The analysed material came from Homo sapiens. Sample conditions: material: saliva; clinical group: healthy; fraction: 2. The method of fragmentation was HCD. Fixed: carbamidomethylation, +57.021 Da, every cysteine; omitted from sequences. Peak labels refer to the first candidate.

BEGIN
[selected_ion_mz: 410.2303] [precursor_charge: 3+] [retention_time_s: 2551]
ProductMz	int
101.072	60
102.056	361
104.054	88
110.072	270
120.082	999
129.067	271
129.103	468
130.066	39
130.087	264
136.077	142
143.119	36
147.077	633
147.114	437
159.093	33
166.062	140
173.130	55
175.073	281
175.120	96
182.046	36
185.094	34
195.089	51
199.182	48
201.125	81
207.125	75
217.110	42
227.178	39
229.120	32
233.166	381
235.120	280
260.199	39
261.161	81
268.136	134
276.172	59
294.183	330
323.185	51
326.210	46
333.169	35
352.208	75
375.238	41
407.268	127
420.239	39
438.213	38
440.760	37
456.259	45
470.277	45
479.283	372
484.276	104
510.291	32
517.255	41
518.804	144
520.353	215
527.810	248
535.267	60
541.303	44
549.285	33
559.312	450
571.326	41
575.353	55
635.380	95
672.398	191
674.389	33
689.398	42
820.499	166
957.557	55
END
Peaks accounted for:
  147.114 y1
  294.183 y2
  407.268 y3
  520.353 y4
  635.380 y5
  820.499 y7
  957.557 y8
  479.283 y8 2+
  527.810 y9 2+
  352.208 y9 3+
  571.326 y10 2+
  175.073 b2
  129.103 y1-H2O
  130.087 y1-NH3
  276.172 y2-H2O
  470.277 y8-H2O 2+
  518.804 y9-H2O 2+
  147.077 a2
  185.094 int(SP)
  195.089 int(HG)
  199.182 int(LL-CO)
  201.125 int(DL-CO)
  207.125 int(PH-CO)
  227.178 int(LL)
  229.120 int(DL)
  233.166 int(LF-CO)
  235.120 int(PH)
  261.161 int(LF)
  323.185 int(HGK)
  420.239 int(PHGK)
  438.213 int(HGKD)
  535.267 int(PHGKD)
  110.072 imm. H
  120.082 imm. F
Proposed sequence: SSPHGKDLLFK
Posterior probability: 0.99
Alternative assignments: -
PTMs: none
Molecular formula: C56H89N15O16
Monoisotopic mass: 1227.6612 Da
Cleavages seen: 9 of 10
From protein: Serotransferrin (TF, P02787)
Order not shown by the fragments: G5-K6